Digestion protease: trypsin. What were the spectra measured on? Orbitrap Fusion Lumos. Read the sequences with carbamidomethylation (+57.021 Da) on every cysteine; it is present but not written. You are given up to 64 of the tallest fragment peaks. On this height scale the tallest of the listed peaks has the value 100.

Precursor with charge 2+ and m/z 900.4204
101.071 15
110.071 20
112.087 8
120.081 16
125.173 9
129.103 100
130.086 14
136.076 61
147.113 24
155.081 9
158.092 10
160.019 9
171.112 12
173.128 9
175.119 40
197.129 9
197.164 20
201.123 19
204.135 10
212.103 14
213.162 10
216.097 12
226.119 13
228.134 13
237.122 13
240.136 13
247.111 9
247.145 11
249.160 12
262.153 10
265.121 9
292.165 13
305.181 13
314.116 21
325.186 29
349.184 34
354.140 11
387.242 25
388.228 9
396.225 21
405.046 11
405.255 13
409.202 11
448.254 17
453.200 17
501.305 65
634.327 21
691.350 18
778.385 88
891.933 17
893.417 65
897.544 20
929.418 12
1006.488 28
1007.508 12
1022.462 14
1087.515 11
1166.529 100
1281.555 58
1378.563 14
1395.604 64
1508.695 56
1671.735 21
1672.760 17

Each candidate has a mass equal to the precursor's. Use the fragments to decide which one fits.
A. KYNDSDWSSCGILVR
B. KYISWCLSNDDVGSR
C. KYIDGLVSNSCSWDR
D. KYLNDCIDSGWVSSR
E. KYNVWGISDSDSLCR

D. Series b and y, matched ions: 4 for A, 7 for B, 6 for C, 17 for D and 5 for E.

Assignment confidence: near certain
Peak assignments:
y1: 175.119
y2: 262.153
y3: 349.184
y4: 448.254
y6: 691.350
y7: 778.385
y8: 893.417
y9: 1006.488
y11: 1281.555
y12: 1395.604
y13: 1508.695
y14: 1671.735
b2: 292.165
b3: 405.255
b5: 634.327
b8: 1022.462
b10: 1166.529
y1-NH3: 158.092
y12-NH3: 1378.563
b3-H2O: 387.242
b3-NH3: 388.228
LN internal: 228.134
R-NH3 immonium: 112.087
Y immonium: 136.076